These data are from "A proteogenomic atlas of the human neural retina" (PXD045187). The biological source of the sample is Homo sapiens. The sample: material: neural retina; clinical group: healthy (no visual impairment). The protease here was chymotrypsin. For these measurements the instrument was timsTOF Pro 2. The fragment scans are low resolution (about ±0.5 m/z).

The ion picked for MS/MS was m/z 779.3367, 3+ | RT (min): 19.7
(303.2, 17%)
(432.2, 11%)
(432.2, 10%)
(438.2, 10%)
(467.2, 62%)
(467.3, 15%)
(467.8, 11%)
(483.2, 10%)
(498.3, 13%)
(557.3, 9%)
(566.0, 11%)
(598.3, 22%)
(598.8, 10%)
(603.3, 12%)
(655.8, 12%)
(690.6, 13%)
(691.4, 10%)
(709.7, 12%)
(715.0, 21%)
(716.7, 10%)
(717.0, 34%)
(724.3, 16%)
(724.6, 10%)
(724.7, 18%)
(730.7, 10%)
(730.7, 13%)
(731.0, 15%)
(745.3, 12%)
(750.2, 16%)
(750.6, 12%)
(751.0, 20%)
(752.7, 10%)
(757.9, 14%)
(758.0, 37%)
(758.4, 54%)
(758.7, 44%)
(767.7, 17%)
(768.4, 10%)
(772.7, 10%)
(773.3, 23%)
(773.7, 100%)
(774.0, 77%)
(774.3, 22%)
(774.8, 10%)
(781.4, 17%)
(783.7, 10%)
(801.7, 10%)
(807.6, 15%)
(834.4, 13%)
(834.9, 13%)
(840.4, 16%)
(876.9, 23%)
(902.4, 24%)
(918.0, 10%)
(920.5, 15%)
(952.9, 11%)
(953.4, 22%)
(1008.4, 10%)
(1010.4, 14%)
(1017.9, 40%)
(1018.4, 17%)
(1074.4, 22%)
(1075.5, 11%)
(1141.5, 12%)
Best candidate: STAGDTHLGGEDFDNRM(ox)VNHF
Probability: 0.99
Modifications: oxidation on M17; Elemental formula: C97H142N30O36S; Theoretical neutral mass: 2334.9924 Da; Error: -1.8 ppm; Backbone bonds with an ion: 8 of 20; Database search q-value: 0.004; From protein: Heat shock cognate 71 kDa protein (HSPA8, P11142); Position in protein: 221-241; Taxon: Homo sapiens; Observed mass: 2334.988 Da; Cleavage: one end was not made by the enzyme; Order not fixed by the main ion series: S1-T2, A3-G4, T6-G9, G10-E11, F13-D14, N15-N19, H20-F21
Annotated peaks:
(303.2, 17%) "y2"
(432.2, 11%) "b5"
(432.2, 10%) "unknown"
(438.2, 10%) "unknown"
(467.2, 62%) "y7 2+"
(467.3, 15%) "unknown"
(467.8, 11%) "unknown"
(483.2, 10%) "unknown"
(498.3, 13%) "y4-H2O"
(557.3, 9%) "unknown"
(566.0, 11%) "unknown"
(598.3, 22%) "unknown"
(598.8, 10%) "unknown"
(603.3, 12%) "unknown"
(655.8, 12%) "y10 2+"
(690.6, 13%) "unknown"
(691.4, 10%) "unknown"
(709.7, 12%) "unknown"
(715.0, 21%) "unknown"
(716.7, 10%) "unknown"
(717.0, 34%) "y19 3+"
(724.3, 16%) "unknown"
(724.6, 10%) "unknown"
(724.7, 18%) "unknown"
(730.7, 10%) "unknown"
(730.7, 13%) "unknown"
(731.0, 15%) "unknown"
(745.3, 12%) "unknown"
(750.2, 16%) "unknown"
(750.6, 12%) "unknown"
(751.0, 20%) "unknown"
(752.7, 10%) "unknown"
(757.9, 14%) "unknown"
(758.0, 37%) "unknown"
(758.4, 54%) "unknown"
(758.7, 44%) "unknown"
(767.7, 17%) "unknown"
(768.4, 10%) "unknown"
(772.7, 10%) "unknown"
(773.3, 23%) "unknown"
(773.7, 100%) "parent-H2O 3+"
(774.0, 77%) "unknown"
(774.3, 22%) "unknown"
(774.8, 10%) "unknown"
(781.4, 17%) "unknown"
(783.7, 10%) "unknown"
(801.7, 10%) "unknown"
(807.6, 15%) "unknown"
(834.4, 13%) "unknown"
(834.9, 13%) "unknown"
(840.4, 16%) "b9"
(876.9, 23%) "unknown"
(902.4, 24%) "unknown"
(918.0, 10%) "unknown"
(920.5, 15%) "unknown"
(952.9, 11%) "y16 2+"
(953.4, 22%) "unknown"
(1008.4, 10%) "b19-H2O 2+ or b11-H2O"
(1010.4, 14%) "y17 2+"
(1017.9, 40%) "b19 2+"
(1018.4, 17%) "unknown"
(1074.4, 22%) "y19 2+"
(1075.5, 11%) "unknown"
(1141.5, 12%) "b12"